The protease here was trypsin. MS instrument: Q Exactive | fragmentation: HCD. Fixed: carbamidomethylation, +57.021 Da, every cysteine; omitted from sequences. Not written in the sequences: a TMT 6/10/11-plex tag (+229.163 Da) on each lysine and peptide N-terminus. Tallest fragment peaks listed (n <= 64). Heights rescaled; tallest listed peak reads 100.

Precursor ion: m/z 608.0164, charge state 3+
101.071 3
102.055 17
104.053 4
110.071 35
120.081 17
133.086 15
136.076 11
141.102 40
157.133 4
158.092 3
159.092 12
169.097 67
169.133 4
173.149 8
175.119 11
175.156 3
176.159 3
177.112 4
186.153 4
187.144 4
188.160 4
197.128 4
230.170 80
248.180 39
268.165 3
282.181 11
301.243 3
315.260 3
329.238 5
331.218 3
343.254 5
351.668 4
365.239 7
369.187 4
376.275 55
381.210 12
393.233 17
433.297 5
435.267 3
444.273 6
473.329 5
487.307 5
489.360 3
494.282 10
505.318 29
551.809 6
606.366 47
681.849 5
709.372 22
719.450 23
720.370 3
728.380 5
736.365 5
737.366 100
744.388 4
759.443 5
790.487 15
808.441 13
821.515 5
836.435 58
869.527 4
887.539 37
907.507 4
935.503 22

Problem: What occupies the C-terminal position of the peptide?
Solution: Lysine, K.

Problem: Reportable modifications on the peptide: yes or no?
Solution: No, none.

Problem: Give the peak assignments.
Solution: 376.275 -> y1, 505.318 -> y2, 606.366 -> y3, 719.450 -> y4, 790.487 -> y5, 887.539 -> y6, 444.273 -> y6++, 393.233 -> b1, 494.282 -> b2, 737.366 -> b4, 836.435 -> b5, 935.503 -> b6, 487.307 -> y2-H2O, 869.527 -> y6-H2O, 435.267 -> y6-H2O++, 365.239 -> a1, 709.372 -> a4, 808.441 -> a5, 907.507 -> a6, 141.102 -> internal PA-CO, 169.097 -> internal PA, 169.133 -> internal VP-CO, 197.128 -> internal VP, 268.165 -> internal VPA, 282.181 -> internal PAL, 102.055 -> imm(E), 136.076 -> imm(Y), 230.170 -> whole tag

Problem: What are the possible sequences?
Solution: YTNEVVPALTEK
Posterior probability: 99%

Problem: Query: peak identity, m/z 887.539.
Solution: Peak at m/z 887.539, assigned y6: the last 6 residues (PALTEK), charge 1+.

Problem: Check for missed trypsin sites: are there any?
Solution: Zero.